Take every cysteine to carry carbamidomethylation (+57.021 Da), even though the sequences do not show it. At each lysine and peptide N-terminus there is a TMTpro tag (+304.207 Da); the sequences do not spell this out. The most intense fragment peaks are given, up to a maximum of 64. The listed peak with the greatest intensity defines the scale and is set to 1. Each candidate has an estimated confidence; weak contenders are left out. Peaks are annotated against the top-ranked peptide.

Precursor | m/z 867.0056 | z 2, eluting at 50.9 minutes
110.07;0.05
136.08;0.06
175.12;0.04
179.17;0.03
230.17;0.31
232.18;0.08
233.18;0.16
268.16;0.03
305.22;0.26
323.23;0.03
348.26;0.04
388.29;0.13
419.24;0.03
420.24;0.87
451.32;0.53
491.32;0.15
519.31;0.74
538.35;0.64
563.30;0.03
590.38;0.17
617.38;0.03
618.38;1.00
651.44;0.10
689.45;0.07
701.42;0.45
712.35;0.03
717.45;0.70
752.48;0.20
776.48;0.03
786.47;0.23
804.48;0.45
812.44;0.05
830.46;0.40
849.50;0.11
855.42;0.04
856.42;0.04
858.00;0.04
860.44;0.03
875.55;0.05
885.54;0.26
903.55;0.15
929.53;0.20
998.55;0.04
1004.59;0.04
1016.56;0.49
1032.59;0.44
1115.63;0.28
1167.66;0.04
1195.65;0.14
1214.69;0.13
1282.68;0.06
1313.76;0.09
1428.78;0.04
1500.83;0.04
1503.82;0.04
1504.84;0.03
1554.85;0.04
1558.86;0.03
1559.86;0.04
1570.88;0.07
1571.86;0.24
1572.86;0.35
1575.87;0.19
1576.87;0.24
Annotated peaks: [(451.32, "y1 +K"), (538.35, "y2 +S"), (701.42, "y3 +Y"), (830.46, "y4 +E"), (929.53, "y5 +V"), (1016.56, "y6 +S"), (1115.63, "y7 +V"), (1214.69, "y8 +V"), (1313.76, "y9 +V"), (420.24, "b1 +D"), (519.31, "b2 +V"), (618.38, "b3 +V"), (717.45, "b4 +V"), (804.48, "b5 +S"), (903.55, "b6 +V"), (1032.59, "b7 +E"), (1195.65, "b8 +Y"), (1282.68, "b9 +S"), (812.44, "y4-H2O"), (998.55, "y6-H2O"), (786.47, "b5-H2O"), (885.54, "b6-H2O"), (491.32, "a2"), (590.38, "a3"), (689.45, "a4"), (776.48, "a5"), (875.55, "a6"), (1004.59, "a7"), (1167.66, "a8"), (858.00, "p-H2O++"), (136.08, "Imm-Y"), (305.22, "tag ion")]
Best hit: DVVVSVEYSK - 0.99
Modifications: only the fixed ones
Elemental formula: C66[13C]14H131N13[15N]4O24
Monoisotopic mass: 1731.9904 Da
Bond coverage: 9 of 9
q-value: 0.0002
Protein's organism: Homo sapiens

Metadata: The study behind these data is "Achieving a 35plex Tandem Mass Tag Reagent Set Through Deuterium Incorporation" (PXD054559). This one is from Homo sapiens. Sample conditions: material: cells. Cleaved with trypsin. Fragmentation was carried out by HCD.